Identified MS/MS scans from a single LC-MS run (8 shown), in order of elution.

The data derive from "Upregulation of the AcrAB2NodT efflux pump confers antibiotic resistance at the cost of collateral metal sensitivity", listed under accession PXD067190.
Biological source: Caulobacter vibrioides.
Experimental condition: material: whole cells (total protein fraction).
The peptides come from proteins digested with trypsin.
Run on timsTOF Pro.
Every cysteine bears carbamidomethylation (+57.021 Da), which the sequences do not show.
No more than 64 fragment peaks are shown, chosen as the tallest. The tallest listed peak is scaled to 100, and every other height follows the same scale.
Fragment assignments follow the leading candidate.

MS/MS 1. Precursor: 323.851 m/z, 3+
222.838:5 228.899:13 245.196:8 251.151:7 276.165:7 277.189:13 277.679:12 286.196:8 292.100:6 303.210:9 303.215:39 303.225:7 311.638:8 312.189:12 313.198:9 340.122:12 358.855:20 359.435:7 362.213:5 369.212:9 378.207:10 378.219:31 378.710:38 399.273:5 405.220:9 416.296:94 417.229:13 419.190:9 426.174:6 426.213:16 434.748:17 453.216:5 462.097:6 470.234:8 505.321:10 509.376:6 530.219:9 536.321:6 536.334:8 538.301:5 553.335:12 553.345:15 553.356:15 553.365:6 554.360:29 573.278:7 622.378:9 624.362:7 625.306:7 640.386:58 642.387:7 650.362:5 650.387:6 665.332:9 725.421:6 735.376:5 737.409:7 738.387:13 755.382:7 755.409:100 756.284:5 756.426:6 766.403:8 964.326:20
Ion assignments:
303.215	y2 +KR
416.296	y3 +I
553.356	y4 +H
640.386	y5 +S
755.409	y6 +D
378.207	y6++
434.748	y7++ +I
399.273	y3-NH3
536.334	y4-NH3
622.378	y5-H2O
312.189	y5-NH3++
737.409	y6-H2O
738.387	y6-NH3
369.212	y6-H2O++
251.151	int(HI)
340.122	int(DSH)
Likeliest peptide: TIDSHIKR, 99%
Modifications: none; Intensity explained: 46%; Bond coverage: 6 of 7; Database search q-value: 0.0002

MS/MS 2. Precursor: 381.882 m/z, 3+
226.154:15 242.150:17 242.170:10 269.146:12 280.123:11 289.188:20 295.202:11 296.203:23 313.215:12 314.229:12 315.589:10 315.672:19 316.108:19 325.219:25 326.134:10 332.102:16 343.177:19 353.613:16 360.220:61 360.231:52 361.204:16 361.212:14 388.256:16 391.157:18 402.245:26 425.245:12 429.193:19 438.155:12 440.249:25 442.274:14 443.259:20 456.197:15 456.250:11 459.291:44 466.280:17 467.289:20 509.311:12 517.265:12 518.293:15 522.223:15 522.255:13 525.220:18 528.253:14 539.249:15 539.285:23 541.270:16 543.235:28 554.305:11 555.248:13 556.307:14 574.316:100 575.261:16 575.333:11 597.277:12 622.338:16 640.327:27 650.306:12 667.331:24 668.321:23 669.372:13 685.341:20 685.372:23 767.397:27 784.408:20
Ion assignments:
289.188	y3 +AAK
360.220	y4 +A
459.291	y5 +V
313.215	b3 +KLA
442.274	b4 +E
685.341	b6 +DQ
343.177	b6++
784.408	b7 +V
425.245	b4-NH3
539.285	b5-H2O
667.331	b6-H2O
668.321	b6-NH3
767.397	b7-NH3
242.150	int(VAA)
429.193	int(LAED)
Likeliest peptide: KLAEDQVAAAK, 90%
Modifications: none; Intensity explained: 28%; Bond coverage: 5 of 10; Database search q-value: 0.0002

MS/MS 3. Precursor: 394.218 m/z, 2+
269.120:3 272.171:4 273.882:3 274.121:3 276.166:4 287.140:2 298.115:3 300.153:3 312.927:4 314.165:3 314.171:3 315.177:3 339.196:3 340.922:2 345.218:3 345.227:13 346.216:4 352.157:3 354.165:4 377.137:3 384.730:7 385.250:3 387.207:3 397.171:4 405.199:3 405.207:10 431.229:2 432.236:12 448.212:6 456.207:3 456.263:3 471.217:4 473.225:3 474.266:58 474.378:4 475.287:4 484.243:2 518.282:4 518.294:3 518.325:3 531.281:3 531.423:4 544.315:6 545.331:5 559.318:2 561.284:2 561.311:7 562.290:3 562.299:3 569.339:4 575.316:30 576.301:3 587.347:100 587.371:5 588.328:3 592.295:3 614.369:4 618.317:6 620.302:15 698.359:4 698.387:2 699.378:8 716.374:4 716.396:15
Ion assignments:
345.227	y3 +AVR
474.266	y4 +E
587.347	y5 +L
716.396	y6 +E
314.171	b3 +AEL
456.263	y4-H2O
569.339	y5-H2O
698.387	y6-H2O
699.378	y6-NH3
300.153	int(EAV)
Likeliest peptide: AELEAVR, 90%
Modifications: none; Intensity explained: 46%; Bond coverage: 4 of 6

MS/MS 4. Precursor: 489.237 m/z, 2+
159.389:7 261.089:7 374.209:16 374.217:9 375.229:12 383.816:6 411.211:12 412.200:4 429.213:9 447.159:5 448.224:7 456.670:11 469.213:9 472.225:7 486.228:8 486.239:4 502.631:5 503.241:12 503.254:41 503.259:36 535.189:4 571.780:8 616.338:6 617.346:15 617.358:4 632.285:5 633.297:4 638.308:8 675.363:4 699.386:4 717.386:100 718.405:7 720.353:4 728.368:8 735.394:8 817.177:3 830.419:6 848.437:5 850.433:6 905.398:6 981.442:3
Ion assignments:
374.217	y3 +QAR
503.259	y4 +E
616.338	y5 +I
717.386	y6 +T
848.437	y7 +M
261.089	b2 +EM
486.228	y4-NH3
699.386	y6-H2O
830.419	y7-H2O
Likeliest peptide: EMTIEQAR, 99%
Modifications: none; Intensity explained: 41%; Bond coverage: 5 of 7; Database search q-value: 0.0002

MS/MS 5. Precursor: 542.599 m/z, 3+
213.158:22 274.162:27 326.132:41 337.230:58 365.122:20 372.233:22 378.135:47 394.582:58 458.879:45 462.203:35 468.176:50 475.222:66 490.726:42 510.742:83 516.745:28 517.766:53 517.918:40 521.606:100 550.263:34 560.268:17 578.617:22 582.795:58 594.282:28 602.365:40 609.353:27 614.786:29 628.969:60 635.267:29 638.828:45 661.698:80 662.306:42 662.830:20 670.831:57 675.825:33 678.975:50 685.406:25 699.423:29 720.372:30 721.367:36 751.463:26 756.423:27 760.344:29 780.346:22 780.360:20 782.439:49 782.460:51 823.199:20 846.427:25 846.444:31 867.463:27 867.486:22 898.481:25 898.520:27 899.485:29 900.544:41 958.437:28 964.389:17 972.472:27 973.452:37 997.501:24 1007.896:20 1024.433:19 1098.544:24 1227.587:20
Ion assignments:
602.365	y5
846.444	y7 +PM[Oxidation]
1098.544	y9 +HD
1227.587	y10 +E
670.831	y11++ +L
720.372	y12++ +V
780.346	b7
1024.433	b9 +PM[Oxidation]
662.306	b12++ +ALD
685.406	y6-CH4SO
Likeliest peptide: GEVLEHDPM[Oxidation]ALDKR, 90%
Modifications: oxidation on M9; Intensity explained: 13%; Bond coverage: 7 of 13; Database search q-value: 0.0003

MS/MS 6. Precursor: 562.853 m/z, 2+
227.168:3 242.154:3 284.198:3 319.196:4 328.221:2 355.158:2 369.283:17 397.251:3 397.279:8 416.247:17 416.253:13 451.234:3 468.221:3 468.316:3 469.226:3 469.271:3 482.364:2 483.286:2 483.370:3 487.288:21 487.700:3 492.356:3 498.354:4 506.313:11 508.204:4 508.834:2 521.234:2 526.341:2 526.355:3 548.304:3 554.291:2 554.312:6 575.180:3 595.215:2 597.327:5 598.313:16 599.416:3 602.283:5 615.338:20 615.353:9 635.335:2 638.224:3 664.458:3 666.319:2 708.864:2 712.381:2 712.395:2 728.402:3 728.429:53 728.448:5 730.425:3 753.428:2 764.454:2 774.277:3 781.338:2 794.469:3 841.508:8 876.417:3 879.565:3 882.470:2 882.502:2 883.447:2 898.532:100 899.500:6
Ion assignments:
319.196	y3 +ATK
416.253	y4 +P
487.288	y5 +A
615.353	y6 +Q
728.429	y7 +I
841.508	y8 +L
898.532	y9 +G
506.313	y10++ +I
284.198	b3 +LIG
397.279	b4 +L
469.271	y5-H2O
597.327	y6-H2O
598.313	y6-NH3
492.356	b5-H2O
369.283	a4
Likeliest peptide: LIGLIQAPATK, 99%
Modifications: none; Intensity explained: 61%; Bond coverage: 8 of 10; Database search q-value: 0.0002

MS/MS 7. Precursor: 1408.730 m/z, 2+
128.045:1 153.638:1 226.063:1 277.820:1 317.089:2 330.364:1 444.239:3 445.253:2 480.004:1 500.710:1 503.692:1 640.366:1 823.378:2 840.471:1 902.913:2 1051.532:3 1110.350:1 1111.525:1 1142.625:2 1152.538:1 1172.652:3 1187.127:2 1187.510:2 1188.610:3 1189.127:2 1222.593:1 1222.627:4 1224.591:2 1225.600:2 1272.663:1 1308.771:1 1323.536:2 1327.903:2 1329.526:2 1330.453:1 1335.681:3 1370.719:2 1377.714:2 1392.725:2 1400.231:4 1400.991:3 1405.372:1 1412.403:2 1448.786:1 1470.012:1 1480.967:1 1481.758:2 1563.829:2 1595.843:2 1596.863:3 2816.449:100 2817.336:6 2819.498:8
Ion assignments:
823.378	y7
1222.593	y12
1335.681	y13 +I
1448.786	y14 +I
1563.829	y15 +D
1187.127	y23++
444.239	b5
640.366	b7 +PV
840.471	b9 +TV
1481.758	b15
1400.231	parent-NH3++
2816.449	parent
Likeliest peptide: TTGALPVTVVGEQDIIATGAVSGDELFR, 90%
Modifications: none; Intensity explained: 60%; Bond coverage: 8 of 27; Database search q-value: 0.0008

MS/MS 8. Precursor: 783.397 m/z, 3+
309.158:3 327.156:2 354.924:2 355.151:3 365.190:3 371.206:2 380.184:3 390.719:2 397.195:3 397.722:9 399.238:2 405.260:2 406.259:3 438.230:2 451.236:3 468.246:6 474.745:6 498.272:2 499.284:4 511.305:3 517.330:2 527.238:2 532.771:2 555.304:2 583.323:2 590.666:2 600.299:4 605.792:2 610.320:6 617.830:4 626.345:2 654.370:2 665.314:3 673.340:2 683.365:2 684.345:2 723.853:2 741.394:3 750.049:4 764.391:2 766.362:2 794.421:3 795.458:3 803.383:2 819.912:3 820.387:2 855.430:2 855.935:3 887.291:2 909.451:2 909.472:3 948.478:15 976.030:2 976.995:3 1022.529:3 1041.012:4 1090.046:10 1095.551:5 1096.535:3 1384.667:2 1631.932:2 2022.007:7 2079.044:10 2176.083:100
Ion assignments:
517.330	y4
948.478	y9
474.745	y9++
1095.551	y10 +F
2022.007	y20
2079.044	y21 +G
2176.083	y22 +P
527.238	b6
309.158	b4-H2O
380.184	b5-H2O
764.391	b9-H2O
468.246	int(PGAEL)
Likeliest peptide: TAPGAELAAAIDATFGGMDALKEK, 90%
Modifications: none; Intensity explained: 53%; Bond coverage: 7 of 23; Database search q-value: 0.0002